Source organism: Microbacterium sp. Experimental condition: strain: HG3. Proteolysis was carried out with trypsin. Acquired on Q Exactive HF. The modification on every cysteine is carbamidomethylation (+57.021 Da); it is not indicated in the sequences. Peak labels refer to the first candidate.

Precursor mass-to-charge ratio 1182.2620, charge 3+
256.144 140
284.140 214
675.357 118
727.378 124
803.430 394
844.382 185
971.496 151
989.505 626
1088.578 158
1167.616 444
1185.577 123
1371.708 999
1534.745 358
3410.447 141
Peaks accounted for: 256.144 -> int. PW-CO | 284.140 -> int. PW | 675.357 -> y7 | 727.378 -> b7 | 803.430 -> y9 | 971.496 -> b9 | 989.505 -> y10 | 1088.578 -> y11 | 1167.616 -> b11 | 1371.708 -> y13 | 1534.745 -> y14
ID: AAKPDMLPFPVPGDAEFQVYPWVWGAGGEIATK
ID confidence: 90%
Modified residues: none
Chemical formula: C168H242N38O45S
Monoisotopic mass: 3543.7537 Da
Precursor mass error: +3.0 ppm
Intensity explained: 89%
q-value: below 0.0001
Neutral mass: 3543.764 Da